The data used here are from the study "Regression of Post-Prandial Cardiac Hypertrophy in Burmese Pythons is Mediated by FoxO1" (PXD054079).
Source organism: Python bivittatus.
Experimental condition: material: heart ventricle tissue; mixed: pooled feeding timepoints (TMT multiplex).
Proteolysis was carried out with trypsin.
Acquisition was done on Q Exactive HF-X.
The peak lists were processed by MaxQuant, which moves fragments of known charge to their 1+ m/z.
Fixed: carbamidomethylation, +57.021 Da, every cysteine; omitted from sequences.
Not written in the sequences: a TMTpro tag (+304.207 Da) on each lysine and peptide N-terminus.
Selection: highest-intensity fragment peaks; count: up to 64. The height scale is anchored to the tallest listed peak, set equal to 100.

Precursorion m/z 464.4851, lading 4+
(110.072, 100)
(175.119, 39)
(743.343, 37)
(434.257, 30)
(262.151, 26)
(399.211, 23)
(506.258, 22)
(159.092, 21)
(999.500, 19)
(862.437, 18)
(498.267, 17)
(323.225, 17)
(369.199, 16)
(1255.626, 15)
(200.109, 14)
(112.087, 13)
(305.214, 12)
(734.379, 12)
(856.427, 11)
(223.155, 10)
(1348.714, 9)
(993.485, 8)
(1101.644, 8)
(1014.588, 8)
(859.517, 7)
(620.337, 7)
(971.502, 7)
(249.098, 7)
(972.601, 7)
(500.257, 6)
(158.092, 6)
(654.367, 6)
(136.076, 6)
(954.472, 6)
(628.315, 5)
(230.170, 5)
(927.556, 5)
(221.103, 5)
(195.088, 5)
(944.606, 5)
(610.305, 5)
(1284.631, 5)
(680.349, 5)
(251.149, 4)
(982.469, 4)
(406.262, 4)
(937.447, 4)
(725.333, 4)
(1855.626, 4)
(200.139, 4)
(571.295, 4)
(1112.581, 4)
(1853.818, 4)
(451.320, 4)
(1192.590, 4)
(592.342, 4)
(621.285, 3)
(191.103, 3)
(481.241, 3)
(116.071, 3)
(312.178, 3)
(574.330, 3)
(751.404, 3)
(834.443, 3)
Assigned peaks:
| m/z | ion |
|---|---|
| 175.119 | y1 |
| 262.151 | y2 |
| 399.211 | y3 |
| 200.109 | y3^2 |
| 500.257 | y4 |
| 571.295 | y5 |
| 191.103 | y5^3 |
| 628.315 | y6 |
| 743.343 | y7 |
| 856.427 | y8 |
| 993.485 | y9 |
| 434.257 | b1 |
| 620.337 | b2 |
| 734.379 | b3 |
| 862.437 | b4 |
| 999.500 | b5 |
| 1112.581 | b6 |
| 1284.631 | b8 |
| 158.092 | y1-17 |
| 610.305 | y6-18 |
| 725.333 | y7-18 |
| 982.469 | b5-17 |
| 406.262 | a1 |
| 592.342 | a2 |
| 834.443 | a4 |
| 971.502 | a5 |
| 223.155 | int(HI-28) |
| 251.149 | int(HI) |
| 110.072 | imm(H) |
| 112.087 | imm(R-17) |
| 159.092 | imm(W) |
| 305.214 | tag ion |
Leading candidate: EWNQHIN[+0.9840]GATHSR
P(correct): 0.99
Modifications: deamidation on N7
Calculated mass: 1853.9093 Da
Mass error: +1.0 ppm
Share of listed intensity explained: 68%
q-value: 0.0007
Measured neutral mass: 1853.911 Da